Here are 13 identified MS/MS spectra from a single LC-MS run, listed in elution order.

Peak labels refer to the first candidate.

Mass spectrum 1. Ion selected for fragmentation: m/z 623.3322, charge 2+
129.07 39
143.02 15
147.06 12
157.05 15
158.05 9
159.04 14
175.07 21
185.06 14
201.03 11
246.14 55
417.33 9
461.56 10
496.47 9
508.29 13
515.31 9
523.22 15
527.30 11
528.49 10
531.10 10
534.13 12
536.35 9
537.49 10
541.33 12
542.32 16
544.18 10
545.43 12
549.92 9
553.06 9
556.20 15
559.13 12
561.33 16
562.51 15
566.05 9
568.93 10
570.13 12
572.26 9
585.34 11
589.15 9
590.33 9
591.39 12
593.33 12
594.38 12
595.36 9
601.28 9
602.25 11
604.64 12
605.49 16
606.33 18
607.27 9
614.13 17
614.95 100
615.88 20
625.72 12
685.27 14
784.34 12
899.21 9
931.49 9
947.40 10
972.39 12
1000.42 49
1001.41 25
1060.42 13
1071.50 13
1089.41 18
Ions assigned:
* 175.07 = y1
* 246.14 = y2
* 561.33 = y5
* 931.49 = y8
* 1089.41 = y10
* 545.43 = y10²⁺
* 556.20 = b5
* 685.27 = b6
* 784.34 = b7
* 1000.42 = b9
* 1071.50 = b10
* 157.05 = y1-H2O
* 544.18 = y5-NH3
* 129.07 = a1
* 536.35 = b10²⁺ or y10-H2O²⁺
* 614.13 = prec-H2O²⁺
Peptide candidates:
1. RASIQEVSEAR (near certain)
Precursor error: +2.0 ppm
Residues the ladder does not order: A2-S3, I4-Q5, S8-E9

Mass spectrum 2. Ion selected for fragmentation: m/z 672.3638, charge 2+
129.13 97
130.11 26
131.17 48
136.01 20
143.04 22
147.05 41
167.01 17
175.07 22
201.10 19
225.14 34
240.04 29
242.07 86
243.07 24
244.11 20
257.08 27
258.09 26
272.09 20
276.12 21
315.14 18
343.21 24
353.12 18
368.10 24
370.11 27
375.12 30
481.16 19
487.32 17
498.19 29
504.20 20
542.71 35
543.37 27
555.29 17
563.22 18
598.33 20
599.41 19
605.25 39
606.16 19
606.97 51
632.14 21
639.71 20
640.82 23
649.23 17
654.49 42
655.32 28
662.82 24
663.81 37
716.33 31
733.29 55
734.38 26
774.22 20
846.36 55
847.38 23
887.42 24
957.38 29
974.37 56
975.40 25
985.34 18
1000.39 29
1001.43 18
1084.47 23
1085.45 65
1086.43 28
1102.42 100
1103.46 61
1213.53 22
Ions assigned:
* 147.05 = y1
* 276.12 = y2
* 375.12 = y3
* 504.20 = y4
* 605.25 = y5
* 733.29 = y6
* 846.36 = y7
* 974.37 = y8
* 1102.42 = y9
* 242.07 = b2
* 370.11 = b3
* 498.19 = b4
* 957.38 = y8-NH3
* 1084.47 = y9-H2O
* 1085.45 = y9-NH3
* 1213.53 = y10-NH3
* 353.12 = b3-NH3
* 481.16 = b4-NH3
* 606.16 = y5 iso1
* 734.38 = y6 iso1
* 847.38 = y7 iso1
* 975.40 = y8 iso1
* 1086.43 = y9-NH3 iso1
* 1103.46 = y9 iso1
Peptide candidates:
1. IQQQIQTEVEK (near certain)
Precursor error: +2.8 ppm
Residues the ladder does not order: I1-Q2

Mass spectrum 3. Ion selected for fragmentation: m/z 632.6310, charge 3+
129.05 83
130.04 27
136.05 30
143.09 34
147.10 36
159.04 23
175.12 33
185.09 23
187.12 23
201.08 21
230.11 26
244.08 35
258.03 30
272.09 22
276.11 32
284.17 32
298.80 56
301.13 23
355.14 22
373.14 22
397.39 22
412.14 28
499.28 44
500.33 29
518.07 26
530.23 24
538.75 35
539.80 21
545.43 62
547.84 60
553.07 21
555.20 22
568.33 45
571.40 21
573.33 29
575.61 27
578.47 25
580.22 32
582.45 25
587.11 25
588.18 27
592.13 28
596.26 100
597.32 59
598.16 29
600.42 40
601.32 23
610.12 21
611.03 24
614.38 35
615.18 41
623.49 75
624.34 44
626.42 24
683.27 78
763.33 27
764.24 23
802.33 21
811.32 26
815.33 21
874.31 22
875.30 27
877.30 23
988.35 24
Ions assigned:
* 175.12 = y1
* 499.28 = y4
* 596.26 = y5
* 298.80 = y5²⁺
* 683.27 = y6
* 811.32 = y7
* 547.84 = y10²⁺
* 187.12 = b2
* 373.14 = b4
* 573.33 = b6
* 802.33 = b9
* 582.45 = y11-H2O²⁺
* 355.14 = b4-H2O
* 555.20 = b6-H2O
* 159.04 = a2
Peptide candidates:
1. EGEGAEAASPGEQSPPVQR (near certain)
Precursor error: +2.9 ppm
Residues the ladder does not order: E1-G2, E3-G4, A5-E6, A7-S9, P10-E12, P16-Q18

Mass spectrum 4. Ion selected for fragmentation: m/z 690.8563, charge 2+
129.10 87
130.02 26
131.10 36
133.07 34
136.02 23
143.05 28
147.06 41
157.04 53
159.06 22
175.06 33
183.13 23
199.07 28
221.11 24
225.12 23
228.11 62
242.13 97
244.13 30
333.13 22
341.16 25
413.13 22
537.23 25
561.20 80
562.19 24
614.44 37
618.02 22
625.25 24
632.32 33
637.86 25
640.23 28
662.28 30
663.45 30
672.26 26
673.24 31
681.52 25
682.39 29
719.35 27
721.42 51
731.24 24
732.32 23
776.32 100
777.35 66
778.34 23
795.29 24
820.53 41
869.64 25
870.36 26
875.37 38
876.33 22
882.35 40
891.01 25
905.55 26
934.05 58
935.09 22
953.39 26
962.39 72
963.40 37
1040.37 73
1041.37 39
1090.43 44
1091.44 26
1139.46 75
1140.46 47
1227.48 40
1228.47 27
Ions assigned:
* 147.06 = y1
* 561.20 = y5
* 632.32 = y6
* 795.29 = y7
* 882.35 = y8
* 953.39 = y9
* 1040.37 = y10
* 1139.46 = y11
* 242.13 = b2
* 341.16 = b3
* 129.10 = y1-H2O
* 625.25 = y12-H2O²⁺
* 225.12 = b2-NH3
* 731.24 = b7-H2O
* 136.02 = Y immonium
* 562.19 = y5 iso1
* 1041.37 = y10 iso1
* 1140.46 = y11 iso1
Peptide candidates:
1. IQVSASYAPTSEK (near certain)
Precursor error: +3.5 ppm
Residues the ladder does not order: I1-Q2, P9-E12

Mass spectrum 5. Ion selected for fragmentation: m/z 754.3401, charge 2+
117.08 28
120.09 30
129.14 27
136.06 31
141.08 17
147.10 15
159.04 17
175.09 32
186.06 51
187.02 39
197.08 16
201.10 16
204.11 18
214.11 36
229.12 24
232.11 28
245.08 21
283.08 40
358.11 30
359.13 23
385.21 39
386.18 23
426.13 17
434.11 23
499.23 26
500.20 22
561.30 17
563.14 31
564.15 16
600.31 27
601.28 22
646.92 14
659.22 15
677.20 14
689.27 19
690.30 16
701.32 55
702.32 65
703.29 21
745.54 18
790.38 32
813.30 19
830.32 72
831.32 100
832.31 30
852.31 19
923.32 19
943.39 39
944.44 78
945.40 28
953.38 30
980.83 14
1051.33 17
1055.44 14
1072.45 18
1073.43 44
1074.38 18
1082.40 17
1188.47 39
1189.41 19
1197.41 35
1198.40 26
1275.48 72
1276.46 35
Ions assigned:
* 175.09 = y1
* 561.30 = y5
* 689.27 = y6
* 790.38 = y7
* 953.38 = y8
* 1082.40 = y9
* 1197.41 = y10
* 426.13 = b3
* 245.08 = y2-NH3
* 283.08 = a2
* 745.54 = prec-H2O²⁺
* 136.06 = Y immonium
* 1198.40 = y10 iso1
Peptide candidates:
1. FYDEYTQTTPSR (very likely)
Precursor error: +2.0 ppm
Residues the ladder does not order: F1-Y2, T8-S11

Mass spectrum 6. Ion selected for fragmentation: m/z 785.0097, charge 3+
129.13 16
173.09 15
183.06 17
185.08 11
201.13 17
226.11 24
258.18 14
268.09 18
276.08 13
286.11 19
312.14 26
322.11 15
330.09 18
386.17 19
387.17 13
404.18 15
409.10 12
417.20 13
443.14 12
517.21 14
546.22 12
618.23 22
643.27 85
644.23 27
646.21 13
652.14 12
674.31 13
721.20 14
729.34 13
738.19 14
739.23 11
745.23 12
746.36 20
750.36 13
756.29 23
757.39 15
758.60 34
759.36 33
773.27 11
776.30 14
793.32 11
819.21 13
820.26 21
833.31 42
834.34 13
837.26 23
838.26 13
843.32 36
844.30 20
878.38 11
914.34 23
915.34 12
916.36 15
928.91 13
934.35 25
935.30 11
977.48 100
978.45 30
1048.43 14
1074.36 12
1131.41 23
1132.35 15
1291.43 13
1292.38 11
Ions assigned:
* 417.20 = y3
* 546.22 = y4
* 643.27 = y5
* 322.11 = y5²⁺
* 756.29 = y6
* 843.32 = y7
* 914.34 = y8
* 1074.36 = y9
* 1131.41 = y10
* 1291.43 = y11
* 646.21 = y11²⁺
* 758.60 = y13²⁺
* 409.10 = b3
* 738.19 = b7
* 837.26 = b8
* 934.35 = b9
* 721.20 = b7-NH3
* 819.21 = b8-H2O
* 820.26 = b8-NH3
* 916.36 = y16²⁺ or b9-H2O
* 644.23 = y5 iso1
* 838.26 = b8 iso1
* 844.30 = y7 iso1
* 915.34 = y8 iso1
* 935.30 = b9 iso1
* 1132.35 = y10 iso1
* 1292.38 = y11 iso1
Peptide candidates:
1. M[Oxidation]NFGGSQVPQC[Carbamidomethyl]GC[Carbamidomethyl]ASLPENQR (near certain)
Precursor error: +1.2 ppm
Residues the ladder does not order: M1-F3, G4-Q7, N19-R21

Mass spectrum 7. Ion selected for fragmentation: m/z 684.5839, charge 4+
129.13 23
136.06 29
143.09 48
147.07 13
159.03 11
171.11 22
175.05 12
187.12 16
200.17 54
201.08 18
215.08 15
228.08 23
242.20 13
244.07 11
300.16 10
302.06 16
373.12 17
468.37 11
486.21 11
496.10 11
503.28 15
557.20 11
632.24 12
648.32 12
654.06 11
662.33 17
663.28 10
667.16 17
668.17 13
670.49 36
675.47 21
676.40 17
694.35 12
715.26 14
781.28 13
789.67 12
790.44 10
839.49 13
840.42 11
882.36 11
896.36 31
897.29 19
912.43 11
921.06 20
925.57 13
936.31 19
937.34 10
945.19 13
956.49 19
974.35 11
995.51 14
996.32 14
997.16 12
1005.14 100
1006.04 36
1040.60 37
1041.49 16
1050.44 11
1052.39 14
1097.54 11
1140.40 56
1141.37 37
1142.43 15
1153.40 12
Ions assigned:
* 175.05 = y1
* 503.28 = y4
* 715.26 = y6
* 974.35 = y9
* 839.49 = y15²⁺
* 921.06 = y16²⁺
* 1005.14 = y18²⁺
* 670.49 = y18³⁺
* 1040.60 = y19²⁺
* 171.11 = b2
* 242.20 = b3
* 486.21 = y4-NH3
* 143.09 = a2
* 956.49 = y17²⁺ or y9-H2O
* 136.06 = Y immonium
Peptide candidates:
1. AVADDALAPAYVSNHHEGTTPDSLQR (very likely)
Precursor error: +4.3 ppm
Residues the ladder does not order: A1-V2, D4-L7, P9-A10, V12-E17, G18-T20, P21-D22, S23-Q25

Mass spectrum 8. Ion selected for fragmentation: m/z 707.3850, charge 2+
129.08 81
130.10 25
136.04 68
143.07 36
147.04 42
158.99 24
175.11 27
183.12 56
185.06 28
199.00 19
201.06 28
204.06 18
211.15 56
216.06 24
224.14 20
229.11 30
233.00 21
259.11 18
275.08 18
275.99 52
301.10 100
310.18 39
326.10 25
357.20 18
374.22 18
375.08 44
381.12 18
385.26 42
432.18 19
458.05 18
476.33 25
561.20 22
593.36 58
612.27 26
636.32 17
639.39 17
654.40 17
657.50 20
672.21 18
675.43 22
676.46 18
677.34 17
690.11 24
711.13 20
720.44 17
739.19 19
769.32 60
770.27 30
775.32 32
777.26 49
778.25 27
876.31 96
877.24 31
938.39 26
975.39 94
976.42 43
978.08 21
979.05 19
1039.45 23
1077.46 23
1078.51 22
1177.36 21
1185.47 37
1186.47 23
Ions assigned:
* 175.11 = y1
* 375.08 = y3
* 432.18 = y4
* 561.20 = y5
* 777.26 = y7
* 876.31 = y8
* 975.39 = y9
* 1185.47 = y11
* 593.36 = y11²⁺
* 229.11 = b2
* 326.10 = b3
* 1039.45 = b10
* 357.20 = y3-H2O
* 201.06 = a2
* 778.25 = y7 iso1
* 877.24 = y8 iso1
* 976.42 = y9 iso1
* 1186.47 = y11 iso1
Peptide candidates:
1. VEPLVVTDEGSIR (near certain)
Precursor error: +3.1 ppm
Residues the ladder does not order: V1-E2, T7-D8, S11-I12

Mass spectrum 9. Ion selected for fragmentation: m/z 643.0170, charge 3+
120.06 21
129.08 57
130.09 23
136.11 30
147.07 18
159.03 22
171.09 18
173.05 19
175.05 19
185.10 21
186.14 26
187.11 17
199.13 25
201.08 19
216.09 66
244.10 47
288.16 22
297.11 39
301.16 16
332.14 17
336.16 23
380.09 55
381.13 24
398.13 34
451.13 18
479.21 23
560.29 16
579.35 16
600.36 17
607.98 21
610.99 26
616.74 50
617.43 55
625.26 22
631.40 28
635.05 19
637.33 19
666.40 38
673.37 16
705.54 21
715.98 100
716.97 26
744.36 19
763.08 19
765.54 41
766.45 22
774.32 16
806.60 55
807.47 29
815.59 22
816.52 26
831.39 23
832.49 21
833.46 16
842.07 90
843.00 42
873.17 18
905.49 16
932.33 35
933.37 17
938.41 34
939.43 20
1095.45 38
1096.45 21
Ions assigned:
* 147.07 = y1
* 332.14 = y3
* 560.29 = y5
* 673.37 = y6
* 774.32 = y7
* 831.39 = y8
* 932.33 = y9
* 1095.45 = y10
* 616.74 = y11²⁺
* 666.40 = y12²⁺
* 715.98 = y13²⁺
* 765.54 = y14²⁺
* 297.11 = b3
* 398.13 = b4
* 129.08 = y1-H2O
* 380.09 = b4-H2O
* 479.21 = b5-H2O
* 637.33 = prec-H2O³⁺
* 136.11 = Y immonium
* 933.37 = y9 iso1
Peptide candidates:
1. [Gln->pyro-Glu]-QGQTVVVHYTGTLIDGKK (near certain)
Precursor error: +4.2 ppm
Residues the ladder does not order: Q1-Q3, I14-D15, G16-K17

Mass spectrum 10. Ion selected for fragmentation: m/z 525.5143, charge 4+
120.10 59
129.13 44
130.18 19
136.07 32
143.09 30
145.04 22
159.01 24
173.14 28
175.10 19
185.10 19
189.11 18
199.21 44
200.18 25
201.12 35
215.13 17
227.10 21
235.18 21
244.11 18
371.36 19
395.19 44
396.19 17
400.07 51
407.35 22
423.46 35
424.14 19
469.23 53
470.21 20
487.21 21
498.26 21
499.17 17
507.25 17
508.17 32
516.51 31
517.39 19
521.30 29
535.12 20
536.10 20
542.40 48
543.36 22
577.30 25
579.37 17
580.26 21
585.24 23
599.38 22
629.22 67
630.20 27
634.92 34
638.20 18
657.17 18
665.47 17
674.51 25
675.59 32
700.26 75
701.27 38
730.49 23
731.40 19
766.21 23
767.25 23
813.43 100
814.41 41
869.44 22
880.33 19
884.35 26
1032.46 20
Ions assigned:
* 175.10 = y1
* 395.19 = y3
* 542.40 = y4
* 629.22 = y5
* 700.26 = y6
* 813.43 = y7
* 407.35 = y7²⁺
* 884.35 = y8
* 507.25 = y9²⁺
* 145.04 = b2
* 599.38 = b11-H2O²⁺
* 634.92 = b12-H2O²⁺
* 521.30 = prec-H2O⁴⁺
* 120.10 = F immonium
* 136.07 = Y immonium
* 543.36 = y4 iso1
* 630.20 = y5 iso1
* 701.27 = y6 iso1
* 814.41 = y7 iso1
Peptide candidates:
1. SGTVEPHELHQALASFGYR (near certain)
Precursor error: +2.3 ppm
Residues the ladder does not order: S1-G2, T3-H10, G17-Y18

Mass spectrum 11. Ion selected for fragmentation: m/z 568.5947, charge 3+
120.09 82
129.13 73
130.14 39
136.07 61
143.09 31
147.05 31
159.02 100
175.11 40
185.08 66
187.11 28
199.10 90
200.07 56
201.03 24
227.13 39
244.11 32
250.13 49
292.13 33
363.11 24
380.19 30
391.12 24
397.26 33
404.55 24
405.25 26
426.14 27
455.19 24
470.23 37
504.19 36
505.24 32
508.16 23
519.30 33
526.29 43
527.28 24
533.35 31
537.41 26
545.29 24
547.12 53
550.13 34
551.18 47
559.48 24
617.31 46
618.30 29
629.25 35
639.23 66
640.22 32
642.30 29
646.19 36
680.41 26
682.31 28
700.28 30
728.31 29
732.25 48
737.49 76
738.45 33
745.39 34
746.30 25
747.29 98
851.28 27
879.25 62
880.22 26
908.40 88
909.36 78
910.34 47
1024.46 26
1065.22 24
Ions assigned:
* 147.05 = y1
* 397.26 = y3
* 526.29 = y4
* 639.23 = y5
* 737.49 = y11²⁺
* 617.31 = b5
* 732.25 = b6
* 879.25 = b7
* 1065.22 = b8
* 533.35 = b8²⁺
* 129.13 = y1-H2O
* 508.16 = y4-H2O
* 728.31 = y11-H2O²⁺
* 120.09 = F immonium
* 159.02 = W immonium
* 640.22 = y5 iso1
* 880.22 = b7 iso1
Peptide candidates:
1. DDDDRDFWIEHIK (near certain)
Precursor error: +2.1 ppm
Residues the ladder does not order: D3-R5, H11-I12

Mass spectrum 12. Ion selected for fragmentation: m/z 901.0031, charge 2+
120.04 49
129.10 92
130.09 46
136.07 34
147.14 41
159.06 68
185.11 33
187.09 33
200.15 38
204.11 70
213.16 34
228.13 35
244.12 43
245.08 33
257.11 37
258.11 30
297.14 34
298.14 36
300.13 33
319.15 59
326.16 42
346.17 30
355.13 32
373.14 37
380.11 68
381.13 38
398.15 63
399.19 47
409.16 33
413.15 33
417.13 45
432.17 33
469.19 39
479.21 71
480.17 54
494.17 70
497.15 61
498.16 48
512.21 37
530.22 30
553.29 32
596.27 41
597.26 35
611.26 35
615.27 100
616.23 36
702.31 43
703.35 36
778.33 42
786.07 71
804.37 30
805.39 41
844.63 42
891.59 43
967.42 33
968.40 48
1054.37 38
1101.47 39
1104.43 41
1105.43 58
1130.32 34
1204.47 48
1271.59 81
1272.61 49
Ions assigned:
* 147.14 = y1
* 494.17 = y4
* 1271.59 = y11
* 844.63 = y15²⁺
* 530.22 = b5
* 129.10 = y1-H2O
* 512.21 = b5-H2O
* 136.07 = Y immonium
* 1272.61 = y11 iso1
Peptide candidates:
1. IPM[Oxidation]TAPVLVQIQPSYK (very likely)
Precursor error: +3.4 ppm
Residues the ladder does not order: P2-A5, P6-Q12, P13-Y15

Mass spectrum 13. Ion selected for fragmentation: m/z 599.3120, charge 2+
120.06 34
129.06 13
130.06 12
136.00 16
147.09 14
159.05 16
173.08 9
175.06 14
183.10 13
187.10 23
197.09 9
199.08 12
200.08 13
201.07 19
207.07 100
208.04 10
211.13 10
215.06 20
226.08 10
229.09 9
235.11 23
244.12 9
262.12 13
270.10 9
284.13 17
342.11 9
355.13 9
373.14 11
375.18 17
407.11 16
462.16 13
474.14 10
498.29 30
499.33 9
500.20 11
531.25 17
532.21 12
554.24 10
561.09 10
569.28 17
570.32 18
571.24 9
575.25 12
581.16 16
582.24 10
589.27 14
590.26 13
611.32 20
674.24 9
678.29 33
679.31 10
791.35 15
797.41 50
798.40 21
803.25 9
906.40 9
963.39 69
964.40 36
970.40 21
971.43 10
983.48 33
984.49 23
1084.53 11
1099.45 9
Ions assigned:
* 147.09 = y1
* 262.12 = y2
* 375.18 = y3
* 474.14 = y4
* 531.25 = y5
* 678.29 = y6
* 791.35 = y7
* 906.40 = y8
* 963.39 = y9
* 235.11 = b2
* 407.11 = b4
* 129.06 = y1-H2O
* 244.12 = y2-H2O
* 207.07 = a2
* 120.06 = F immonium
* 679.31 = y6 iso1
* 964.40 = y9 iso1
Peptide candidates:
1. SFGDIFGVIDK (near certain)
Precursor error: +1.4 ppm
Residues the ladder does not order: S1-F2

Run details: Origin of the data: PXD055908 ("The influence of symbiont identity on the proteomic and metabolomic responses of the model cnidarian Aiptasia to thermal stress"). Species: Exaiptasia diaphana. The study asks how the identity of the dinoflagellate symbiont (native Breviolum minutum versus non-native Symbiodinium microadriaticum or Durusdinium trenchii) shapes the host proteome and metabolome response of the anemone Aiptasia to heat stress. Inoculated anemones were kept at control temperature or ramped to 32 °C, with 5 replicate jars per symbiont and temperature, and the host fraction was analysed. Digestion protease: trypsin. Setup: Orbitrap Fusion Lumos, HCD. The fragment scans are low resolution (about ±0.5 m/z).